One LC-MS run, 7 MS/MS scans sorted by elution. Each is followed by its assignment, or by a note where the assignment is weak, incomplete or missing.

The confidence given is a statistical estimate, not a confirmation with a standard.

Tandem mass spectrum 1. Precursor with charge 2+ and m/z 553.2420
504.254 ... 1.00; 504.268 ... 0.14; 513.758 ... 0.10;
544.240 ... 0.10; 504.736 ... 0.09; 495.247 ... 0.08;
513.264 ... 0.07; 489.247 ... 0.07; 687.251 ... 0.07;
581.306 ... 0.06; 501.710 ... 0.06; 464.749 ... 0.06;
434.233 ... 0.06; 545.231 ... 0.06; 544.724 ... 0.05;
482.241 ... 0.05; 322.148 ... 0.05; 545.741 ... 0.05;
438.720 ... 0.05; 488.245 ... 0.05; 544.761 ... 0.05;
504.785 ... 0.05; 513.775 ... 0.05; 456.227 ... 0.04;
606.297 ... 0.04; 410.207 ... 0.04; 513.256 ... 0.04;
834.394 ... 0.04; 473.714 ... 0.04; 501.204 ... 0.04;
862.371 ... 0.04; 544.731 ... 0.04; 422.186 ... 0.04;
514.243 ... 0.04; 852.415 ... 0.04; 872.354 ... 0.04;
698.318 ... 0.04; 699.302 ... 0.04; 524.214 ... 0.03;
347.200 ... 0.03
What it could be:
1. RNSS[+79.9663]FSTAR (prob. 55%)
2. RNS[+79.9663]SFSTAR (prob. 35%)
Protein: SH3 and PX domain-containing protein 2A (SH3PXD2A, Q5TCZ1) | Observed mass: 1104.469 Da
Assignments (first sequence):
347.200 → y3
434.233 → y4
504.254 → p-H3PO4++
544.240 → p-H2O++
544.731 → p-NH3++
581.306 → y5

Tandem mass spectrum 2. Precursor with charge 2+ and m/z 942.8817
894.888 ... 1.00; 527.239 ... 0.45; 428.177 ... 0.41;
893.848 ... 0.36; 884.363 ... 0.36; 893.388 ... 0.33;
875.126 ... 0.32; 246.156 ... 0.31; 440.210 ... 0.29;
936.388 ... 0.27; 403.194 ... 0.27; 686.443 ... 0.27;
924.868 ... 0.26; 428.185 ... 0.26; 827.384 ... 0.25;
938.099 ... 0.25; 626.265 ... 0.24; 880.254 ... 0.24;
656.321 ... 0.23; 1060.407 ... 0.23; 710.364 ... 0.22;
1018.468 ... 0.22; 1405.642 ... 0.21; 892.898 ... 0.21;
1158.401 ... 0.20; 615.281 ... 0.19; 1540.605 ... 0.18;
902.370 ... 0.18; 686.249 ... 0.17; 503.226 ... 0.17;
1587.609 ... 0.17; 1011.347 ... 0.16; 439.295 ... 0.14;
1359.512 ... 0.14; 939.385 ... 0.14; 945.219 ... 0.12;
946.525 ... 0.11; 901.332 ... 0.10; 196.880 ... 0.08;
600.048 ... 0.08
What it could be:
1. SPNEVSLEQES[+79.9663]EDDAR (prob. 90%)
Mass error: +3.5 ppm | Matched intensity: 18% | Protein: FERM, ARHGEF and pleckstrin domain-containing protein 2 (FARP2, O94887) | Observed mass: 1883.749 Da
Assignments:
246.156 → y2
428.177 → b4
527.239 → b5
1011.347 → y8-H2O
1060.407 → y9-H3PO4
1158.401 → y9

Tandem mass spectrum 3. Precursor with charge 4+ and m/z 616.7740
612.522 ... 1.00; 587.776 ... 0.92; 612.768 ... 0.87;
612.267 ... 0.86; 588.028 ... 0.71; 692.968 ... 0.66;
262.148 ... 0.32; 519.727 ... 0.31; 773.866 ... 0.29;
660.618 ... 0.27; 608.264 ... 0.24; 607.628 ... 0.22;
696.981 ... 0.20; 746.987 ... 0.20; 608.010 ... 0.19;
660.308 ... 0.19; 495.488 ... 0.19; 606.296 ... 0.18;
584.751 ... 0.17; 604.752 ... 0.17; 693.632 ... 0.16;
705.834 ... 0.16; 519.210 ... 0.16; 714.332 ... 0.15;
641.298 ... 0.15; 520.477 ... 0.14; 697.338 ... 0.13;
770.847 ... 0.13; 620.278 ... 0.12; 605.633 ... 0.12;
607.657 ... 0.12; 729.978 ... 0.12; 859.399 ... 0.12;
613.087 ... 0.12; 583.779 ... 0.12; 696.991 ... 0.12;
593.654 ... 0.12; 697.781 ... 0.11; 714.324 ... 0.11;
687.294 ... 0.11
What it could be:
1. QPY[+79.9663]PSRPPFDNQHSQDLDSR (prob. 30%)
2. QPYPSRPPFDNQHS[+79.9663]QDLDSR (prob. 20%)
3. QPYPS[+79.9663]RPPFDNQHSQDLDSR (prob. 5%)
Observed mass: 2463.067 Da
Assignments (first sequence):
262.148 → y2
612.267 → p-H2O++++
612.522 → p-NH3++++
612.768 → p-NH3++++ iso1
746.987 → y18+++
770.847 → y13-H2O++

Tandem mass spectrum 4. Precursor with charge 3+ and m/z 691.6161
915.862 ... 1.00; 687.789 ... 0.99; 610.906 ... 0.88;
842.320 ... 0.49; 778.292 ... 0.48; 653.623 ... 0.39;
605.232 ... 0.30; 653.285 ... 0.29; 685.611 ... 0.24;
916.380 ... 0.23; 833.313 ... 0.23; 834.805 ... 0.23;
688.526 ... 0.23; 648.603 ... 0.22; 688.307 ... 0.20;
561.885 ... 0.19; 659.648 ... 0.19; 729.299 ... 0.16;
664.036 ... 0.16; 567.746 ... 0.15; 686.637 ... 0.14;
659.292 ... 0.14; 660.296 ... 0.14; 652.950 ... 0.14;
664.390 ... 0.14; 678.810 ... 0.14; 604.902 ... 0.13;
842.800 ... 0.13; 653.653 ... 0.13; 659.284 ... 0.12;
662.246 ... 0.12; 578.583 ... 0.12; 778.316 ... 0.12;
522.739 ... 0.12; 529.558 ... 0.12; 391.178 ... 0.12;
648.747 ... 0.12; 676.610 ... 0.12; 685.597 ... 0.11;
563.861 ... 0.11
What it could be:
1. ELFQT[+79.9663]PDHTEESTTDDK (prob. 60%)
2. ELFQTPDHTEES[+79.9663]TTDDK (prob. 20%)
Observed mass: 2071.826 Da
Assignments (first sequence):
561.885 → y14+++
610.906 → y15+++
648.603 → y16+++
685.611 → p-H2O+++
687.789 → y12++
729.299 → y13-H3PO4++
778.292 → y13++
778.316 → b6-H2O
833.313 → y14-H2O++
842.320 → y14++
915.862 → y15++

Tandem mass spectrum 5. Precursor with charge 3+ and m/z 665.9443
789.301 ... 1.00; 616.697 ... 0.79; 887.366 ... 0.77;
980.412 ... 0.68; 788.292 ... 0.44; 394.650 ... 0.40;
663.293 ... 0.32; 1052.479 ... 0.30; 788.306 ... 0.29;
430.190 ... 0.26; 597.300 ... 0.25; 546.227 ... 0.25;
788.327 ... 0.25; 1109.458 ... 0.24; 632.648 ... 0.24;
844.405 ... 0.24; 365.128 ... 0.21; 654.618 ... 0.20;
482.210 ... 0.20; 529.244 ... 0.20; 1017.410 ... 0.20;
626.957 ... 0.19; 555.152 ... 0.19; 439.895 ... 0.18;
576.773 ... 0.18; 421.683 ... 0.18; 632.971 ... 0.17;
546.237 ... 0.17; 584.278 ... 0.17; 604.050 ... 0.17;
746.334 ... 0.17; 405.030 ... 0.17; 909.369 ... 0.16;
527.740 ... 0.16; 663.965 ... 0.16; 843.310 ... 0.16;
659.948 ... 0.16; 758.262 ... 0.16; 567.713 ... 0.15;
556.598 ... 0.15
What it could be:
1. NYHSGNDVEAY[+79.9663]EYLNK (prob. 50%)
2. NYHSGNDVEAYEY[+79.9663]LNK (prob. 40%)
Protein: NEDD8 ultimate buster 1 (NUB1, Q9Y5A7) | Observed mass: 1994.811 Da
Assignments (first sequence):
394.650 → b7++
546.227 → y8-H2O++
659.948 → p-H2O+++
788.292 → b7
887.366 → b8
909.369 → y6
980.412 → y7
1109.458 → y8

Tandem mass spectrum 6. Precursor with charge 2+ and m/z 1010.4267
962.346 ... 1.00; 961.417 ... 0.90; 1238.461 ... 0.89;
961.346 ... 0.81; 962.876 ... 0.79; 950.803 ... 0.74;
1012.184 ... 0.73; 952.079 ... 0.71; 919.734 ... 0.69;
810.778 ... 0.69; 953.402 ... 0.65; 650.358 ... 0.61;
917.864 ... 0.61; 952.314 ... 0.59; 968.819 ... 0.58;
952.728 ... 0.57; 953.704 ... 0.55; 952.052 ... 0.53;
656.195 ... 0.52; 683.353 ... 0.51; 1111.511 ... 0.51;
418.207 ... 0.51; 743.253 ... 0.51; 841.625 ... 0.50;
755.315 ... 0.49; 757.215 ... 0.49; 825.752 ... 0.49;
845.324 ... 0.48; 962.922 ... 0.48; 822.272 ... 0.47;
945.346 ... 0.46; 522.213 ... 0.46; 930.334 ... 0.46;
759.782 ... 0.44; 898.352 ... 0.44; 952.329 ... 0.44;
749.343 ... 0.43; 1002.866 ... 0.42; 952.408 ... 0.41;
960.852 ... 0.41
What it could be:
1. [-17.0265]-QAS[+79.9663]IYRDENDDFQVEK (prob. 50%)
2. [-17.0265]-QASIY[+79.9663]RDENDDFQVEK (prob. 10%)
Observed mass: 2018.839 Da
Assignments (first sequence):
650.358 → y5
961.417 → p-H3PO4++

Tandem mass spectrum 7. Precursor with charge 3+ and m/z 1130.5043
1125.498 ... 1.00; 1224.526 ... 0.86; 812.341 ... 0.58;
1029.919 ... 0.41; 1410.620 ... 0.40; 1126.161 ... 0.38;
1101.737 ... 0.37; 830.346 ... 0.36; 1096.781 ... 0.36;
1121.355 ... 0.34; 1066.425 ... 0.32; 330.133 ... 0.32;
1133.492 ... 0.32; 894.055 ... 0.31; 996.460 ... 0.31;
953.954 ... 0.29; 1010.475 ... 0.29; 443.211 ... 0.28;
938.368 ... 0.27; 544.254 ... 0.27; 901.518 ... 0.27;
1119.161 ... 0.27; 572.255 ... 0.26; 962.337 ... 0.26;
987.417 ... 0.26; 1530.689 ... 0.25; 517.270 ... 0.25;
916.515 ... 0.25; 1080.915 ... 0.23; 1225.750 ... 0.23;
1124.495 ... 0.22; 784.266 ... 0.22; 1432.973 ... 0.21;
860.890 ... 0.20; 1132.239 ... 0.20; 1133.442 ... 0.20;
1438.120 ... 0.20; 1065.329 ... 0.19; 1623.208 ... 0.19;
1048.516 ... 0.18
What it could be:
1. EAELENSGLALY[+79.9663]DGKDGTDGETEVGEIQQNK (prob. 40%)
2. EAELENSGLALYDGKDGTDGET[+79.9663]EVGEIQQNK (prob. 10%)
Observed mass: 3388.491 Da
Assignments (first sequence):
330.133 → b3
443.211 → b4
517.270 → y4
572.255 → b5
812.341 → b8-H2O
830.346 → b8
996.460 → b10-H2O
1010.475 → y19++
1029.919 → b19++
1124.495 → p-H2O+++
1530.689 → y28++

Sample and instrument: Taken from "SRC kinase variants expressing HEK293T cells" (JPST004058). Taxon: Homo sapiens. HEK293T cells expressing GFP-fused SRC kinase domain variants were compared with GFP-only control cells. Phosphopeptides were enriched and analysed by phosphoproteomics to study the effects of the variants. Recorded for this sample: strain: HEK293T; material: cell lysate; extract: TiO2 phosphopeptide enrichment. Digestion of the proteins employed trypsin.